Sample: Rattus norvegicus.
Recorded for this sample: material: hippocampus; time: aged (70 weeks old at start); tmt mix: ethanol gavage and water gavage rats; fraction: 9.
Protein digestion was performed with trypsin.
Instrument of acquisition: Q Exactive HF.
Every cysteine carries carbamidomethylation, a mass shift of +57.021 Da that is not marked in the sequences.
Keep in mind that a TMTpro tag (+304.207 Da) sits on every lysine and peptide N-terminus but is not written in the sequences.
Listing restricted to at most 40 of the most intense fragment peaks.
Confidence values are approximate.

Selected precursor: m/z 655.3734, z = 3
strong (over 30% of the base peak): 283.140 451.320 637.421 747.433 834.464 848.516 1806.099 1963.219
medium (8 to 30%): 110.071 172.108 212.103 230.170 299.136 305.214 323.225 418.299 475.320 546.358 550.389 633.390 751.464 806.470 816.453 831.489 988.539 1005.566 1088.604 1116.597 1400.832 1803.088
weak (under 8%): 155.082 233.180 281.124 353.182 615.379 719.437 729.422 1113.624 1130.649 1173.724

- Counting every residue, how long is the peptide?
  14 residues.

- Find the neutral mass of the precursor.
  Mass (neutral) 1963.098 Da, computed as (m/z − 1.00728) × 3.

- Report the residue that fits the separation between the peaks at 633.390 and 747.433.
  Delta = 114.043; match: asparagine (N) (residue mass 114.043).

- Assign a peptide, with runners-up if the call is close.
    LGASNSPGQPNSVK (confidence 99%)

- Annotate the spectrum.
    155.08 internal-PG
  212.10 internal-PN
  281.12 internal-NSP-H2O
  283.14 internal-PGQ
  299.14 internal-NSP
  305.21 cleaved tag
  418.30 b1+
  451.32 y1+
  475.32 b2+
  546.36 b3+
  550.39 y2+
  615.38 b4-H2O+
  633.39 b4+
  637.42 y3+
  719.44 a5+
  729.42 b5-H2O+
  747.43 b5+
  751.46 y4+
  806.47 a6+
  816.45 b6-H2O+
  831.49 y5-NH3+
  834.46 b6+
  848.52 y5+
  988.54 b8+
  1088.60 a9+
  1113.62 y8-NH3+
  1116.60 b9+
  1130.65 y8+

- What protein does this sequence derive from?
  RNA-binding protein 25 (Rbm25, A0A8I6GMR5), residues 684 to 697 (other genes whose proteins hold it: 2).

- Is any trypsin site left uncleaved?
  No.

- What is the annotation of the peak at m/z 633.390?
  You are looking at b4+ at m/z 633.390, which corresponds to the first 4 residues (LGAS), charge 1+.

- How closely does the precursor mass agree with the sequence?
  The calculated value is m/z 655.3734, and the resulting error is 0.0 ppm.